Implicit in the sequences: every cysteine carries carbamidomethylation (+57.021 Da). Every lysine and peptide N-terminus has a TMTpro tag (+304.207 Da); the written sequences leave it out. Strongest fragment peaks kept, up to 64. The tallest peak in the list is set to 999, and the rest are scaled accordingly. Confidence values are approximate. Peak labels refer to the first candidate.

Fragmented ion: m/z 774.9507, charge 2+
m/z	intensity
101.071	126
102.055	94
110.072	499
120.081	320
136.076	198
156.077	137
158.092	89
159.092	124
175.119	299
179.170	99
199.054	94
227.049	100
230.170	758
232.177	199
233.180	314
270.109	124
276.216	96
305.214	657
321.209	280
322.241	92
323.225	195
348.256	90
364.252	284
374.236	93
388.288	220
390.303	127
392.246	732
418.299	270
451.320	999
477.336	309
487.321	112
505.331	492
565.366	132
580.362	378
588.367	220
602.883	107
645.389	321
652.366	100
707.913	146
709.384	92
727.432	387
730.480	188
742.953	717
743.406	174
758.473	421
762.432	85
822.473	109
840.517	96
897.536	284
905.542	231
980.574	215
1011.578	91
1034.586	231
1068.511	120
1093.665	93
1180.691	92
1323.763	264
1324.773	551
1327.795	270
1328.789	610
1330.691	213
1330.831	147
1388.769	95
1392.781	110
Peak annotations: y1 (451.32), y2 (580.36), y3 (727.43), y4 (840.52), b1 (392.25), b2 (505.33), b4 (709.38), b5 (822.47), y6-CH4SO (980.57), y7-CH4SO (1093.67), b2-H2O (487.32), b4-CH4SO (645.39), b5-CH4SO (758.47), b6-CH4SO (905.54), b7-CH4SO (1034.59), a1 (364.25), a2 (477.34), precursor-CH4SO^2+ (742.95), immonium E (102.06), immonium F (120.08), intact tag (305.21)
Sequence: SLGM(+15.99)IFEK (0.85); alternatively SLM(+15.99)GIFEK (0.15)
Mods: oxidation on M4 | Elemental formula: C58[13C]14H119N11[15N]4O19S | Calculated mass: 1547.8878 Da | Bonds covered: 6 of 7 | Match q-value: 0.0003 | Protein: Ornithine transcarbamylase, mitochondrial (OTC, P00480) | Position in protein: 81-88 | Measured neutral mass: 1547.887 Da | Order not shown by the fragments: G3-M4

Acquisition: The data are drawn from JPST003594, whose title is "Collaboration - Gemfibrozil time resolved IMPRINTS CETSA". This one is from Homo sapiens. Time-resolved IMPRINTS-CETSA (thermal shift proteomics) study of PC3 prostate cancer cells treated with 1 mM gemfibrozil, to find proteins whose thermal stability changes over time after treatment. DMSO control and four treatment times (30 min, 2 h, 6 h, 12 h) in three biological replicates were TMT16-multiplexed per heating temperature and fractionated before LC-MS. Sample conditions: strain: PC3; fraction: 18. The proteins were cleaved with trypsin. Precursors were fragmented using HCD; instrument: Q Exactive.